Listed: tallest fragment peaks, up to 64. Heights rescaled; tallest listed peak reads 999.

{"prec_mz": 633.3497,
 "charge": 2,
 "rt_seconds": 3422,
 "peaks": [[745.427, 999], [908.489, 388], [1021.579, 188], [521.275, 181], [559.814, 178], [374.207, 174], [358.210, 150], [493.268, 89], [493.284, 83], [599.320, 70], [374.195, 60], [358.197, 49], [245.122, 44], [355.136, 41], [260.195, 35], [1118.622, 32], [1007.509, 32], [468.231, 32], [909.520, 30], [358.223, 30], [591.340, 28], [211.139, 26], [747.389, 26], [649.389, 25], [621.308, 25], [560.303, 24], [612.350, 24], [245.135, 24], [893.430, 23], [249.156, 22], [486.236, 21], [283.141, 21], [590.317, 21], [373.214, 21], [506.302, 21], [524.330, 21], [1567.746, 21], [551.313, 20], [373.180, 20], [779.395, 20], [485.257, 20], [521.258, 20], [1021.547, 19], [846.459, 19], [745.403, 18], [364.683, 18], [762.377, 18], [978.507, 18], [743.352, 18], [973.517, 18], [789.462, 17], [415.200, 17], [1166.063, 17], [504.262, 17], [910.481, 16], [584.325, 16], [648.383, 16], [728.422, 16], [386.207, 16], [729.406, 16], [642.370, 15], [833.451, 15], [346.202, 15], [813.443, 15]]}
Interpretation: FPLYPGMSILK
Match confidence: very strong
Next best: -
Elemental formula: C62H96N12O14S
Calculated mass: 1264.6890 Da
Precursor mass error: -3.3 ppm
Explained intensity: 69%
Bonds covered: 7 of 10
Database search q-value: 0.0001
Protein match: Serine hydroxymethyltransferase (glyA, A0ABY6HW69)
Position in protein: 426-436
Organism: Candidatus Lokiarchaeum
Measured neutral mass: 1264.685 Da
Ion assignments:
* 260.195 = y2 +LK
* 648.383 = y6
* 745.427 = y7 +P
* 373.214 = y7++
* 908.489 = y8 +Y
* 1021.579 = y9 +L
* 1118.622 = y10 +P
* 559.814 = y10++
* 358.210 = b3 +FPL
* 521.275 = b4 +Y
* 893.430 = b8
* 551.313 = y10-NH3++
* 493.284 = a4
* 374.207 = int PLY
* 486.236 = int PGMSI
* 599.320 = int PGMSIL

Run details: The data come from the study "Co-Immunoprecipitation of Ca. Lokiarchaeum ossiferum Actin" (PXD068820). The sample derives from Candidatus Lokiarchaeum ossiferum. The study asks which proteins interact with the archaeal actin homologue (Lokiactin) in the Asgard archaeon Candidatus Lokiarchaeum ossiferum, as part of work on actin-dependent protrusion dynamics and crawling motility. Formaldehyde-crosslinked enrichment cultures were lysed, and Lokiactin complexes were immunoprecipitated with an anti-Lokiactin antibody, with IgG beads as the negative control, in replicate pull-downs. Conditions of this sample: material: formaldehyde-crosslinked cell lysate; treatment: anti-Lokiactin antibody pull-down; extract: immunoprecipitation, on-bead digest. Digestion of the proteins employed trypsin. The mass spectrometer was timsTOF HT.